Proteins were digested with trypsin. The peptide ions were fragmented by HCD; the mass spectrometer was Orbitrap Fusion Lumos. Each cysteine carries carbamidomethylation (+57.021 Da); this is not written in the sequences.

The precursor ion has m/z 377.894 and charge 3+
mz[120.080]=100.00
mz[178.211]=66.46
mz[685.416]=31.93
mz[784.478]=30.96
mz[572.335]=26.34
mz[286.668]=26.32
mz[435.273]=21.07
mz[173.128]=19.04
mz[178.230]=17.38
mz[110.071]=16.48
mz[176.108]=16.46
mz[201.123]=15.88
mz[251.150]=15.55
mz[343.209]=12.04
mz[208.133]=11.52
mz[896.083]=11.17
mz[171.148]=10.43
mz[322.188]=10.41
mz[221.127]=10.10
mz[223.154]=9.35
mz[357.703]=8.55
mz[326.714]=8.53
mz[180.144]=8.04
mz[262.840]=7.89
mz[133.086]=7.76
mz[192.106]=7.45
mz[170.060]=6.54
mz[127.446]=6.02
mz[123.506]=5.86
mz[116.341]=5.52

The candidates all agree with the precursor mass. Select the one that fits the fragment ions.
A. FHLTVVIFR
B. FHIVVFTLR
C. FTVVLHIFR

Candidate C.

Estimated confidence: 99%
Peak labels: y2 at 322.188 | y3 at 435.273 | y4 at 572.335 | y4^2+ at 286.668 | y5 at 685.416 | y5^2+ at 343.209 | y6 at 784.478 | a2 at 221.127 | internal TV-CO at 173.128 | internal TV at 201.123 | internal LH-CO at 223.154 | internal LH at 251.150 | immonium H at 110.071 | immonium F at 120.080